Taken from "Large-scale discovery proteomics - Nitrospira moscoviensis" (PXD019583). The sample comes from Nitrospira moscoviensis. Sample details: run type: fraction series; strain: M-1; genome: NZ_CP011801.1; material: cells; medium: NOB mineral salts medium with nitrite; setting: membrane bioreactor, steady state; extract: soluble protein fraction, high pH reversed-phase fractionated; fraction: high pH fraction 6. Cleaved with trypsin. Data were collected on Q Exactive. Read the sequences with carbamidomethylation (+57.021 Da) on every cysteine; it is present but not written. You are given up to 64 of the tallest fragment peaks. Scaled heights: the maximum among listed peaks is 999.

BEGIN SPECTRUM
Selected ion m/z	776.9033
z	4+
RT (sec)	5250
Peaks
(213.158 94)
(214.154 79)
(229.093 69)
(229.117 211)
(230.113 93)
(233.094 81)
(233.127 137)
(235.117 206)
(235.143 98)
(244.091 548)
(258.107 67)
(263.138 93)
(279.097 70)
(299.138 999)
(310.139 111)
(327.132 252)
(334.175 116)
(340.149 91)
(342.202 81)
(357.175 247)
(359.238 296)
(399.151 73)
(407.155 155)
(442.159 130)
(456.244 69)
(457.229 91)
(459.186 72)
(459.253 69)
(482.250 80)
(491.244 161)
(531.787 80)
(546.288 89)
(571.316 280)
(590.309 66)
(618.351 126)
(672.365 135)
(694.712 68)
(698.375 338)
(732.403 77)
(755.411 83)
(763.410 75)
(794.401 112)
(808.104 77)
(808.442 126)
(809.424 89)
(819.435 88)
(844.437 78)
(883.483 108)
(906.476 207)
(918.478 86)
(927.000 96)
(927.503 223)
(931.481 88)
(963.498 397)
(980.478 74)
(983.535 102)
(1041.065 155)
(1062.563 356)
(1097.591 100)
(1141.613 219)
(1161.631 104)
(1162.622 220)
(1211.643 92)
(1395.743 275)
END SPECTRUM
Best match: YYDQIVEIDLSKLEPHVVGPHTPDLAR
Conf.: 99%
Theoretical neutral mass: 3103.5978 Da; Error: -4.4 ppm; Intensity explained: 69%; Backbone bonds with an ion: 18 of 26; Source protein: Aconitate hydratase A (acnA, A0A0K2G845); Protein positions: 304-330; Protein's organism: Nitrospira moscoviensis; Observed mass: 3103.584 Da
Fragment assignments: 299.138 = a2 | 244.091 = internal-DQ | 963.498 = y9 | 1062.563 = y10 | 698.375 = y13++ | 359.238 = y3 | 571.316 = y5 | 1395.743 = y13 | 327.132 = b2 | 357.175 = internal-DQI | 229.117 = internal-VE | 906.476 = y8 | 235.117 = internal-PH | 407.155 = internal-YDQ | 1041.065 = y19++ | 672.365 = y6 | 442.159 = b3 | 808.442 = y22+++ M+1 | 883.483 = y16++ | 1161.631 = y11 | 983.535 = y18++ | 1097.591 = y20++ | 927.000 = y17++ | 213.158 = internal-IV | 1211.643 = y22++ | 457.229 = internal-VEID | 809.424 = y7 | 819.435 = y15++ | 918.478 = y17-NH3++ | 342.202 = internal-IVE | 531.787 = y10++ | 482.250 = y9++ | 808.104 = y22+++ | 279.097 = internal-YD | 456.244 = internal-DQIV